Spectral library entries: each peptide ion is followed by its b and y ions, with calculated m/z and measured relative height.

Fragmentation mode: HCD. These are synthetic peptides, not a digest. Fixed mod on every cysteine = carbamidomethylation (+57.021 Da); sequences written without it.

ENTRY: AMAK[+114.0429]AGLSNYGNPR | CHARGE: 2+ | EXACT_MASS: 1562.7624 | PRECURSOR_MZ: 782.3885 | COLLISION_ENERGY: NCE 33
175.119 : 4.0 (y1)
203.085 : 11.0 (b2)
272.172 : 12.0 (y2)
274.122 : 4.0 (b3)
386.215 : 2.0 (y3)
443.236 : 9.0 (y4)
516.260 : 8.0 (b4)
587.297 : 7.0 (b5)
606.299 : 7.0 (y5)
645.831 : 8.0 (y11 2+)
681.350 : 2.0 (y12 2+)
720.342 : 10.0 (y6)
757.403 : 3.0 (b7)
807.374 : 32.0 (y7)
920.458 : 14.0 (y8)
977.480 : 84.0 (y9)
1048.517 : 100.0 (y10)
1290.655 : 7.0 (y11)
1361.692 : 8.0 (y12)

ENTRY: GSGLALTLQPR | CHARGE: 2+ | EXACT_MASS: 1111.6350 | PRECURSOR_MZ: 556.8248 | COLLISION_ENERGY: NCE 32
145.061 : 3.0 (b2)
175.119 : 5.0 (y1)
202.082 : 8.0 (b3)
272.172 : 24.0 (y2)
315.166 : 9.0 (b4)
386.203 : 10.0 (b5)
400.230 : 12.0 (y3)
456.287 : 2.0 (y8 2+)
499.287 : 2.0 (b6)
513.314 : 26.0 (y4)
528.314 : 9.0 (y10 2+)
614.362 : 73.0 (y5)
727.446 : 76.0 (y6)
798.483 : 100.0 (y7)
911.567 : 2.0 (y8)
938.531 : 2.0 (b10)
968.589 : 5.0 (y9)

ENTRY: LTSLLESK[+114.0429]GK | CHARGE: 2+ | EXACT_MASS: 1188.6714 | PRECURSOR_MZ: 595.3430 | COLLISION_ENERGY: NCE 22
147.113 : 13.0 (y1)
204.134 : 11.0 (y2)
215.139 : 47.0 (b2)
302.171 : 8.0 (b3)
415.255 : 19.0 (b4)
446.272 : 11.0 (y3)
488.277 : 46.0 (y8 2+)
528.339 : 20.0 (b5)
533.304 : 38.0 (y4)
538.801 : 35.0 (y9 2+)
657.382 : 9.0 (b6)
662.347 : 74.0 (y5)
775.431 : 82.0 (y6)
888.515 : 21.0 (y7)
975.547 : 100.0 (y8)
986.552 : 13.0 (b8)
1076.595 : 13.0 (y9)

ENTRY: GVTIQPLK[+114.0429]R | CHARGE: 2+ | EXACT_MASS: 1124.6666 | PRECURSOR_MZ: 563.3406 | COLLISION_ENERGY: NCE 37
157.097 : 11.0 (b2)
175.119 : 31.0 (y1)
258.145 : 25.0 (b3)
314.200 : 2.0 (y4 2+)
371.229 : 1.0 (b4)
417.257 : 11.0 (y2)
530.341 : 3.0 (y3)
627.394 : 100.0 (y4)
755.452 : 39.0 (y5)
868.536 : 13.0 (y6)
969.584 : 9.0 (y7)

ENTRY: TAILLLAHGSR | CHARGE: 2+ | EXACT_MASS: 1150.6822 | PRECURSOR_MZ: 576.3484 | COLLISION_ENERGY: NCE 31
173.092 : 45.0 (b2)
175.119 : 10.0 (y1)
262.151 : 3.0 (y2)
264.138 : 2.0 (y5 2+)
286.176 : 73.0 (b3)
319.172 : 21.0 (y3)
320.680 : 7.0 (y6 2+)
377.222 : 15.0 (y7 2+)
399.260 : 37.0 (b4)
433.764 : 27.0 (y8 2+)
456.231 : 38.0 (y4)
490.306 : 30.0 (y9 2+)
512.344 : 18.0 (b5)
525.825 : 6.0 (y10 2+)
527.268 : 76.0 (y5)
625.428 : 3.0 (b6)
640.353 : 100.0 (y6)
696.465 : 3.0 (b7)
753.437 : 97.0 (y7)
833.524 : 2.0 (b8)
866.521 : 77.0 (y8)
979.605 : 20.0 (y9)

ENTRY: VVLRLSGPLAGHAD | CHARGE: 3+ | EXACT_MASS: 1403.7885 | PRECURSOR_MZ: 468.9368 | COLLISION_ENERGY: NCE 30
199.144 : 18.0 (b2)
205.082 : 3.0 (y2)
235.603 : 1.0 (y5 2+)
340.672 : 12.0 (y7 2+)
342.141 : 13.0 (y3)
363.237 : 2.0 (b7 2+)
369.182 : 2.0 (y8 2+)
399.162 : 16.0 (y4)
411.763 : 2.0 (b8 2+)
468.329 : 4.0 (b4)
469.241 : 6.0 (y10 2+)
470.199 : 28.0 (y5)
547.291 : 7.0 (y11 2+)
581.413 : 2.0 (b5)
583.283 : 15.0 (y6)
600.864 : 2.0 (b12 2+)
603.833 : 100.0 (y12 2+)
653.367 : 50.0 (y13 2+)
668.445 : 5.0 (b6)
680.336 : 4.0 (y7)
725.467 : 48.0 (b7)
737.358 : 2.0 (y8)
824.390 : 4.0 (y9)
935.604 : 2.0 (b9)
937.474 : 3.0 (y10)

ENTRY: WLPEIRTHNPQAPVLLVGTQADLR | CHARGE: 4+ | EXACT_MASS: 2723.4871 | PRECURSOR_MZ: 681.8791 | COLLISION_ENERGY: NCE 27
175.119 : 5.0 (y1)
288.203 : 32.0 (y2)
300.171 : 16.0 (b2)
301.666 : 3.0 (y5 2+)
352.190 : 5.0 (y6 2+)
380.701 : 3.0 (y7 2+)
403.230 : 7.0 (y3)
430.235 : 7.0 (y8 2+)
474.267 : 20.0 (y4)
481.921 : 4.0 (b12 3+)
486.777 : 2.0 (y9 2+)
514.272 : 3.0 (b13 3+)
547.295 : 3.0 (b14 3+)
574.304 : 3.0 (b9 2+)
584.990 : 3.0 (b15 3+)
602.326 : 20.0 (y5)
686.860 : 4.0 (b11 2+)
703.373 : 22.0 (y6)
722.378 : 26.0 (b12 2+)
760.395 : 92.0 (y7)
770.905 : 3.0 (b13 2+)
809.115 : 3.0 (y22 3+)
820.439 : 60.0 (b14 2+)
859.463 : 30.0 (y8)
876.981 : 100.0 (b15 2+)
933.523 : 64.0 (b16 2+)
972.547 : 7.0 (y9)
983.057 : 8.0 (b17 2+)
1011.568 : 5.0 (b18 2+)
1033.558 : 2.0 (b8)
1147.601 : 5.0 (b9)
1443.749 : 2.0 (b12)

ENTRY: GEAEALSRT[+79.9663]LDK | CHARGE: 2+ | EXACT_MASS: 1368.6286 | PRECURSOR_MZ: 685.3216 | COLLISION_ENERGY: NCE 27
147.113 : 74.0 (y1)
187.071 : 55.0 (b2)
258.108 : 53.0 (b3)
262.140 : 45.0 (y2)
375.224 : 43.0 (y3)
387.151 : 35.0 (b4)
458.188 : 36.0 (b5)
492.250 : 17.0 (y8 2+)
556.771 : 15.0 (y9 2+)
571.272 : 29.0 (b6)
592.290 : 100.0 (y10 2+)
612.269 : 15.0 (b11 2+)
656.811 : 19.0 (y11 2+)
712.339 : 14.0 (y5)
799.371 : 55.0 (y6)
912.455 : 45.0 (y7)
983.492 : 47.0 (y8)
995.419 : 21.0 (b9)
1112.535 : 16.0 (y9)
1183.572 : 15.0 (y10)
1223.530 : 74.0 (b11)

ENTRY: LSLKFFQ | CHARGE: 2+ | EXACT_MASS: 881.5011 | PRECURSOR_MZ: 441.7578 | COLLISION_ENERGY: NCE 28
147.076 : 32.0 (y1)
201.123 : 38.0 (b2)
294.145 : 13.0 (y2)
314.207 : 6.0 (b3)
441.213 : 7.0 (y3)
442.302 : 16.0 (b4)
569.308 : 28.0 (y4)
589.371 : 7.0 (b5)
682.392 : 49.0 (y5)
736.439 : 9.0 (b6)
769.424 : 100.0 (y6)

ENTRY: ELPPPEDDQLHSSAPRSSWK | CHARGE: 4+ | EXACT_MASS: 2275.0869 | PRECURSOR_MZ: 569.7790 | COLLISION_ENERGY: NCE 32
147.113 : 8.0 (y1)
243.134 : 15.0 (b2)
381.528 : 7.0 (y10 3+)
461.909 : 1.0 (y12 3+)
500.251 : 2.0 (y13 3+)
503.259 : 15.0 (y9 2+)
571.789 : 19.0 (y10 2+)
581.608 : 1.0 (y15 3+)
613.959 : 75.0 (y16 3+)
628.331 : 4.0 (y11 2+)
636.299 : 8.0 (b11 2+)
646.310 : 100.0 (y17 3+)
678.661 : 34.0 (y18 3+)
692.360 : 5.0 (y12 2+)
749.873 : 4.0 (y13 2+)
760.410 : 7.0 (y6)
807.387 : 9.0 (y14 2+)
831.447 : 4.0 (y7)
871.908 : 7.0 (y15 2+)
918.479 : 8.0 (y8)
920.435 : 29.0 (y16 2+)
968.961 : 5.0 (y17 2+)
1005.511 : 15.0 (y9)
1142.570 : 4.0 (y10)

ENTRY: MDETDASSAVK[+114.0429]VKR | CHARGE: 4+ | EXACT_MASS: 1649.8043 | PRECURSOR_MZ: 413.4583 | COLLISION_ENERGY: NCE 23
175.119 : 4.0 (y1)
247.075 : 8.0 (b2)
301.191 : 6.0 (y7 3+)
303.214 : 3.0 (y2)
322.714 : 3.0 (y4 2+)
330.201 : 12.0 (y8 3+)
353.880 : 3.0 (y9 3+)
372.248 : 25.0 (y5 2+)
376.117 : 6.0 (b3)
402.282 : 5.0 (y3)
407.767 : 41.0 (y6 2+)
425.905 : 2.0 (y11 3+)
451.283 : 100.0 (y7 2+)
477.165 : 7.0 (b4)
494.799 : 79.0 (y8 2+)
507.262 : 2.0 (y13 3+)
530.317 : 14.0 (y9 2+)
587.831 : 6.0 (y10 2+)
592.192 : 39.0 (b5)
638.354 : 10.0 (y11 2+)
644.420 : 6.0 (y4)
663.229 : 12.0 (b6)
743.489 : 3.0 (y5)
814.526 : 2.0 (y6)

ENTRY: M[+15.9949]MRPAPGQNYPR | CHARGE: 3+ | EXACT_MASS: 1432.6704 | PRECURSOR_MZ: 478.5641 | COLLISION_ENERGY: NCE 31
136.589 : 1.0 (y2 2+)
175.119 : 12.0 (y1)
218.096 : 4.0 (b3 2+)
218.121 : 1.0 (y3 2+)
266.622 : 4.0 (b4 2+)
272.172 : 37.0 (y2)
279.083 : 2.0 (b2)
302.141 : 20.0 (b5 2+)
339.172 : 2.0 (y5 2+)
350.667 : 6.0 (b6 2+)
379.178 : 9.0 (b7 2+)
416.209 : 36.0 (y7 2+)
435.184 : 12.0 (b3)
435.235 : 25.0 (y3)
443.207 : 6.0 (b8 2+)
500.229 : 3.0 (b9 2+)
549.278 : 76.0 (y4)
578.305 : 19.0 (y10 2+)
603.274 : 100.0 (b5)
643.825 : 10.0 (y11 2+)
677.337 : 23.0 (y5)
734.358 : 50.0 (y6)
757.348 : 22.0 (b7)
831.411 : 17.0 (y7)
885.407 : 7.0 (b8)
902.448 : 2.0 (y8)
999.450 : 5.0 (b9)

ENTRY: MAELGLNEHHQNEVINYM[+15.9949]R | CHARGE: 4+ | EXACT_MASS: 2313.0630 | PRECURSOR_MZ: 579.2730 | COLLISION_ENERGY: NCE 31
175.119 : 12.0 (y1)
203.085 : 49.0 (b2)
243.112 : 2.0 (y3 2+)
322.154 : 8.0 (y2)
332.127 : 37.0 (b3)
356.676 : 7.0 (y5 2+)
445.212 : 4.0 (b4)
458.879 : 1.0 (b12 3+)
485.218 : 27.0 (y3)
486.230 : 11.0 (y11 3+)
501.893 : 15.0 (b13 3+)
502.233 : 17.0 (b5)
529.244 : 1.0 (y12 3+)
566.764 : 1.0 (b10 2+)
567.258 : 1.0 (y13 3+)
599.261 : 100.0 (y4)
604.953 : 2.0 (y14 3+)
615.317 : 3.0 (b6)
623.960 : 7.0 (y15 3+)
630.793 : 4.0 (b11 2+)
660.312 : 11.0 (y10 2+)
661.655 : 15.0 (y16 3+)
687.815 : 27.0 (b12 2+)
704.669 : 4.0 (y17 3+)
712.345 : 87.0 (y5)
728.348 : 13.0 (y18 3+)
728.841 : 10.0 (y11 2+)
752.336 : 77.0 (b13 2+)
793.362 : 13.0 (y12 2+)
801.870 : 25.0 (b14 2+)
811.413 : 18.0 (y6)
850.384 : 18.0 (y13 2+)
858.403 : 3.0 (b8)
906.926 : 5.0 (y14 2+)
915.434 : 1.0 (b16 2+)
935.437 : 34.0 (y15 2+)
940.456 : 6.0 (y7)
991.979 : 12.0 (y16 2+)
995.461 : 2.0 (b9)
1054.499 : 4.0 (y8)
1132.520 : 2.0 (b10)
1182.557 : 3.0 (y9)
1319.616 : 2.0 (y10)

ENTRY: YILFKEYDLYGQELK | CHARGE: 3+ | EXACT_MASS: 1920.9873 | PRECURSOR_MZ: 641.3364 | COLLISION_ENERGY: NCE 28
147.113 : 9.5 (y1)
260.197 : 9.5 (y2)
277.155 : 38.1 (b2)
369.195 : 9.5 (y6 2+)
389.239 : 4.8 (y3)
574.320 : 52.4 (y5)
693.351 : 28.6 (y11 2+)
737.383 : 42.8 (y6)
766.885 : 28.6 (y12 2+)
767.385 : 19.0 (b12 2+)
823.427 : 100.0 (y13 2+)
850.467 : 14.3 (y7)
879.969 : 14.3 (y14 2+)
965.494 : 9.5 (y8)
1072.535 : 23.8 (b8)
1128.557 : 14.3 (y9)
1185.619 : 9.5 (b9)
1257.600 : 19.0 (y10)